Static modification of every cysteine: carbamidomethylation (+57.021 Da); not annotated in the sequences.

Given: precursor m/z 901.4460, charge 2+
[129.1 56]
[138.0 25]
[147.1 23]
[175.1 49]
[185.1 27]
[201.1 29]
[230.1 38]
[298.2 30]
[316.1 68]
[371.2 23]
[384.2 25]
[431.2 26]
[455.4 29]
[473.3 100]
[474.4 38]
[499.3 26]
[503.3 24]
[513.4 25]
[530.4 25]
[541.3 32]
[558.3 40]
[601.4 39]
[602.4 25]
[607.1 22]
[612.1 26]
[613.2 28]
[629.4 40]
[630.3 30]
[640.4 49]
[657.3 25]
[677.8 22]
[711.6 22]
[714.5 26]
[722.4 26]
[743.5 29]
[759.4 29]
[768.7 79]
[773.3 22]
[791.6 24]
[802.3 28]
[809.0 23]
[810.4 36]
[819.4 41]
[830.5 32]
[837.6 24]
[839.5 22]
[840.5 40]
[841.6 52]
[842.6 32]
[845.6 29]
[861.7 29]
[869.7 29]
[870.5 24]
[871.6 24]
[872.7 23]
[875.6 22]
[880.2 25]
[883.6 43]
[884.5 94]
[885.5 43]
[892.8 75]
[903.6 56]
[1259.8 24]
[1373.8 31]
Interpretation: LSDLDGGGDEELKPTQK (prob. 99%)
Modifications: none | Elemental formula: C75H124N20O31 | Monoisotopic mass: 1800.8741 Da | Precursor error: +1.8 ppm | Matched intensity: 28% | Bonds covered: 7 of 16 | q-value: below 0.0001 | Source protein: Uncharacterized protein (TGME49_265770, S8EW80) | Position in protein: 1838-1854 | Stretches of unproven order: L1-S2, D5-D9, L12-K13, P14-Q16
Interpreted peaks: y(1)-H2O at 129.1, y(1) at 147.1, b(2) at 201.1, b(3)-H2O at 298.2, b(3) at 316.1, y(4)-H2O at 455.4, y(4) at 473.3, y(4) M+1 at 474.4, y(5) or b(6) at 601.4, b(7)-H2O at 640.4, y(6) at 714.5, b(9) at 830.5, precursor-H2O²⁺ at 892.8, y(13) at 1373.8

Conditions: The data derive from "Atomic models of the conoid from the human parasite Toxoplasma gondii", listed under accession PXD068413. The biological source of the sample is Toxoplasma gondii. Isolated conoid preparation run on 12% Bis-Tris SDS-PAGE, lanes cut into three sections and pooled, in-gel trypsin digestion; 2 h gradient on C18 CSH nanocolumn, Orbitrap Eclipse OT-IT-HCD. The digesting enzyme was trypsin. Mass spectrometer: Orbitrap Eclipse. Fragments were measured at unit resolution, so match them within 0.5 m/z.